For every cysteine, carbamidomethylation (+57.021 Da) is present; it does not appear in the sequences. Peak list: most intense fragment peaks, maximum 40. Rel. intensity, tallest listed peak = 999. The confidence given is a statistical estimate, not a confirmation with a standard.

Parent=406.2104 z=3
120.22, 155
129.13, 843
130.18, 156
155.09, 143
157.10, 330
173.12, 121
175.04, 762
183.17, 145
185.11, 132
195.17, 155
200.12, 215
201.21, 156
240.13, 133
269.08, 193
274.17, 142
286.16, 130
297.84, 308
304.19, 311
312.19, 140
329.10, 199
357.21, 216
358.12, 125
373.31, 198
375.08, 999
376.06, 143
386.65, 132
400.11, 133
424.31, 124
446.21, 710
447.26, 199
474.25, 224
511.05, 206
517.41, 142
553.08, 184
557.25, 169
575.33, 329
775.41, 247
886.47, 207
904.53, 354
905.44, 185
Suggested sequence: LAKEAEEAAER, 99%
Modified residues: none
Formula: C50H85N15O20
Calculated monoisotopic mass: 1215.6095 Da
Mass error: -0.1 ppm
Share of listed intensity explained: 49%
Backbone bonds with an ion: 8 of 10
From protein: Uncharacterized protein (BK022_20080, A0A1S1P2M0)
Location: 51-61
Order not shown by the fragments: L1-A2, A5-E6
Ions assigned: 175.04 y1+ | 185.11 b2+ | 286.16 y2-H2O+ | 304.19 y2+ | 357.21 y3-H2O+ | 375.08 y3+ | 376.06 y3+ 13C | 386.65 b7++ | 424.31 b4-H2O+ | 446.21 y4+ | 447.26 y4+ 13C | 575.33 y5+ | 775.41 y7+ | 904.53 y8+ | 905.44 y8+ 13C

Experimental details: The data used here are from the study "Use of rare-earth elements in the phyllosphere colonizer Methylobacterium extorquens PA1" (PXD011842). Taxonomy: Methylorubrum extorquens PA1. The sample: strain: PA1; material: bacterial cells. Digestion: trypsin. MS instrument: Orbitrap Fusion | fragmentation: HCD. Fragment m/z values are accurate only to about 0.5.